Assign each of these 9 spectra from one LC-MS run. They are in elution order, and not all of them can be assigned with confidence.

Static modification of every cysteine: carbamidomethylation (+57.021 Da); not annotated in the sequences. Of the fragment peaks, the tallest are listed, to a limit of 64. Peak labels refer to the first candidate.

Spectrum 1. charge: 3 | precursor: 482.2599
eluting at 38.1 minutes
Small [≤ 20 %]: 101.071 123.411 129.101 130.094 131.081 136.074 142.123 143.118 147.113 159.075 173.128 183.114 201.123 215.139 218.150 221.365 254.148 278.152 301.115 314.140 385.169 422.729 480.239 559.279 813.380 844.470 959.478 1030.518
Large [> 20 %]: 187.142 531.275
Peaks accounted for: y1 +K = 147.113, y2 +A = 218.150, y5 +PSE = 531.275, y8^2+ +GQK = 422.729, y9 +N(+0.98) = 959.478, y9^2+ = 480.239, y10 +A = 1030.518, y11^2+ +S = 559.279, b2 +TL = 215.139, y1-H2O = 129.101, y2-NH3 = 201.123, a2 = 187.142, internal-SA-CO = 131.081, internal-SA = 159.075, internal-N(+0.98)GQ = 301.115, internal-PSEA = 385.169, immonium Q = 101.071
Proposed sequence: TLLSAN(+0.98)GQKPSEAK
Posterior probability: 0.99
Monoisotopic mass: 1443.7569 Da
Precursor mass error: +0.7 ppm
From protein: UPF0154 protein SP_1882 (SP_1882, P67293)
Precursor neutral mass: 1443.758 Da
Stretches of unproven order: T1-L2, G7-K9, P10-E12

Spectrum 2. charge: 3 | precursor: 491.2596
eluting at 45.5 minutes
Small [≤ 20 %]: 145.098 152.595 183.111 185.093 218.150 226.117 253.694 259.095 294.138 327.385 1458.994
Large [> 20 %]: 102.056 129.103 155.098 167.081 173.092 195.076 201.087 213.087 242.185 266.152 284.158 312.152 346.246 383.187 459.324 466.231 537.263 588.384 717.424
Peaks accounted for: y2 +AK = 218.150, y3 +K = 346.246, y4 +I = 459.324, y6 +EE = 717.424, b2 +(+26.02)-EG = 213.087, b3 +V = 312.152, b4 +A = 383.187, y1-H2O = 129.103, b2-H2O = 195.076, b5-H2O = 466.231, b6-H2O = 537.263, a2 = 185.093, a3 = 284.158, internal-AT-CO = 145.098, internal-AT = 173.092, internal-AE = 201.087, internal-IK = 242.185, immonium E = 102.056
Proposed sequence: (+26.02)-EGVATAEAEEIKAK
Posterior probability: 0.90
Monoisotopic mass: 1470.7566 Da
Precursor mass error: +0.3 ppm
From protein: Large ribosomal subunit protein bL12 (rplL, P0A471)
Precursor neutral mass: 1470.757 Da
Stretches of unproven order: E1-G2, T5-A8, A13-K14

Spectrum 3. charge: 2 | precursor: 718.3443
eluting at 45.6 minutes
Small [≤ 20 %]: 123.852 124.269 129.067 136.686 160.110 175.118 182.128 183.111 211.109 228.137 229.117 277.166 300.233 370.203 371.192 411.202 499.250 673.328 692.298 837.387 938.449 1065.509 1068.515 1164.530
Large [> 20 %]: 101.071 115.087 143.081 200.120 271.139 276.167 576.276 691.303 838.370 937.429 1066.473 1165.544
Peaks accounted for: y1 +R = 175.118, y2 +T = 276.167, y5 +GQD = 576.276, y6 +N(+0.98) = 691.303, y7 +F = 838.370, y8 +V = 937.429, y9 +E = 1066.473, y10 +V = 1165.544, b2 +AA = 143.081, b3 +Q = 271.139, b4 +V = 370.203, b5 +E = 499.250, a2 = 115.087, internal-VE-H2O = 211.109, internal-VE = 229.117, immonium Q = 101.071
Proposed sequence: AAQVEVFN(+0.98)GQDTR
Posterior probability: 0.99
Monoisotopic mass: 1434.6739 Da
Precursor mass error: +0.1 ppm
From protein: Regulatory protein MsrR (SP_1368, A0A0H2UQH2)
Precursor neutral mass: 1434.674 Da
Stretches of unproven order: G9-D11

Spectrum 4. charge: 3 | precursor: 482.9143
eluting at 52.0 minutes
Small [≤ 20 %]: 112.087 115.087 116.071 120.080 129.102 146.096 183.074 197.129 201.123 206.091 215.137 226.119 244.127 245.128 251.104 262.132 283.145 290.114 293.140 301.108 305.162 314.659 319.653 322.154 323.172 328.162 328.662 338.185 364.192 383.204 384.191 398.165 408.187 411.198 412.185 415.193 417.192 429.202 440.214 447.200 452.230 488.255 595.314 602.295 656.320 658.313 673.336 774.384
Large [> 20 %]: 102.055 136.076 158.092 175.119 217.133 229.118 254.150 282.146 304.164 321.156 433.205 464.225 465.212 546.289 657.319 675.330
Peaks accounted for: y1 +R = 175.119, y2 +E = 304.164, y3 +E = 433.205, y4 +L = 546.289, y5 +E = 675.330, b2 +(+26.02)-AF = 245.128, b4 +KD = 488.255, b5 +N = 602.295, b6 +A = 673.336, y1-NH3 = 158.092, y3-H2O = 415.193, y5-H2O = 657.319, y5-NH3 = 658.313, b5-NH3^2+ = 293.140, b6-H2O^2+ = 328.162, b6-NH3^2+ = 328.662, a2 = 217.133, internal-VE-CO = 201.123, internal-VE = 229.118, immonium E = 102.055, immonium R-NH3 = 112.087, immonium F = 120.080
Proposed sequence: (+26.02)-AFKDNAVELEER
Posterior probability: 0.85
Monoisotopic mass: 1445.7151 Da
Precursor mass error: +4.2 ppm
From protein: Small ribosomal subunit protein uS5 (rpsE, P66581)
Precursor neutral mass: 1445.721 Da
Stretches of unproven order: A1-F2, K3-D4

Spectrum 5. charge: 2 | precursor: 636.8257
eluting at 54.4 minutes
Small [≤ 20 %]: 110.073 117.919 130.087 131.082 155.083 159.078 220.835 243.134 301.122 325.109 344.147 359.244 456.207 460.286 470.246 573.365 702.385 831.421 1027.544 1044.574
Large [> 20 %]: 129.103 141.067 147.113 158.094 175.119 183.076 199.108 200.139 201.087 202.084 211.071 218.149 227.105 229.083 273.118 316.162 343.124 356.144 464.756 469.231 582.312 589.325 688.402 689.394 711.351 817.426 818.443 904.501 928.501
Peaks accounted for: y1 +R = 175.119, y3 +AI = 359.244, y5 +TE = 589.325, y6 +V = 688.402, y7 +E = 817.426, y9 +NL = 1044.574, b2 +(+42.01)-GE = 229.083, b3 +N = 343.124, b4 +L = 456.207, y1-NH3 = 158.094, y9-NH3 = 1027.544, b2-H2O = 211.071, b3-H2O = 325.109, a2 = 201.087, internal-LE = 243.134
Proposed sequence: (+42.01)-GENLEVTEAIR
Posterior probability: 0.85
Monoisotopic mass: 1271.6357 Da
Precursor mass error: +0.9 ppm
From protein: Ribosome hibernation promoting factor (yfiA, A0A0H2US65)
Precursor neutral mass: 1271.637 Da
Stretches of unproven order: G1-E2, T7-E8, A9-I10

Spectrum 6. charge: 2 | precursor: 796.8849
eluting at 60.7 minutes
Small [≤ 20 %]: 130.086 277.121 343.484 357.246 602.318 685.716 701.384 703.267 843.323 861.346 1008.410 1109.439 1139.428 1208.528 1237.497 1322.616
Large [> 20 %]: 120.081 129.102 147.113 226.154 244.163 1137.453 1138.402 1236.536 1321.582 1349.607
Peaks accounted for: y1 +K = 147.113, y2 +P = 244.163, y3 +L = 357.246, b5 = 703.267, b7 +GT = 861.346, b8 +F = 1008.410, b9 +E = 1137.453, b10 +V = 1236.536, b11 +L = 1349.607, y1-H2O = 129.102, y1-NH3 = 130.086, y2-H2O = 226.154, b7-H2O = 843.323, a10 = 1208.528, internal-FE = 277.121, immonium F = 120.081
Proposed sequence: (+26.02)-RM(+15.99)EEDGTFEVLPK
Posterior probability: 0.75
Precursor neutral mass: 1591.755 Da

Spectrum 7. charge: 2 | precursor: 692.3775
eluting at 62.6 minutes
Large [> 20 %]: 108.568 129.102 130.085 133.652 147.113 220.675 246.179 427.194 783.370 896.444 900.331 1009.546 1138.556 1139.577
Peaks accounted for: y1 +K = 147.113, y2 +V = 246.179, b3 +(+26.02)-RED = 427.194, b7 = 783.370, b8 +L = 896.444, b9 +L = 1009.546, b10 +E = 1138.556, y1-H2O = 129.102, y1-NH3 = 130.085
Proposed sequence: (+26.02)-REDGEIGLLEVK
Posterior probability: 0.85
Monoisotopic mass: 1382.7405 Da
Precursor mass error: -0.1 ppm
From protein: Ribosome hibernation promoting factor (yfiA, A0A0H2US65)
Precursor neutral mass: 1382.740 Da
Stretches of unproven order: R1-D3, G4-G7

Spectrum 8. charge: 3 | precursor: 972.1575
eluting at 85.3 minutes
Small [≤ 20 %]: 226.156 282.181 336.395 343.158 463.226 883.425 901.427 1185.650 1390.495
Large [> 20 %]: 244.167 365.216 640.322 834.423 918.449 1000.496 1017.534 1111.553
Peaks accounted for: y2 +PK = 244.167, y8 = 834.423, y10 +NY = 1111.553, b3 +(+42.01)-EKY = 463.226, b7 = 918.449, b8 +V = 1017.534, y2-H2O = 226.156, b7-NH3 = 901.427, b8-NH3 = 1000.496, internal-PAL = 282.181
Proposed sequence: (+42.01)-EKYLNEVVPALTEQFNYSSVM(+15.99)AVPK
Posterior probability: 0.35
Precursor neutral mass: 2913.451 Da

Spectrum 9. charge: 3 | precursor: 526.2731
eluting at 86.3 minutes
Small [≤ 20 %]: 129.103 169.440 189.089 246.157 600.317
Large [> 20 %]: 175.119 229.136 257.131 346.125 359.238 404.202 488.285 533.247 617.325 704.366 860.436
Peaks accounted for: y1 +R = 175.119, y2 +A = 246.157, y3 +I = 359.238, y4 +E = 488.285, y5 +E = 617.325, y6 +S = 704.366, y8 +GV = 860.436, b2 +(+26.02)-VM = 257.131, b3 +F = 404.202, b4 +E = 533.247, a2 = 229.136, internal-SEE = 346.125
Proposed sequence: (+26.02)-VMFEIAGVSEEIAR
Posterior probability: 0.90
Monoisotopic mass: 1575.7967 Da
Precursor mass error: +0.5 ppm
From protein: Large ribosomal subunit protein uL16 (rplP, P0A475)
Precursor neutral mass: 1575.797 Da
Stretches of unproven order: V1-M2, I5-A6, G7-V8

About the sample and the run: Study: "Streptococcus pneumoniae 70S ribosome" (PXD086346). Sample: Streptococcus pneumoniae TIGR4. Recorded for this sample: strain: TIGR4; material: purified 70S ribosome; extract: in-gel trypsin digest, three gel slices. Protease for the digest: trypsin. Measured on Q Exactive HF.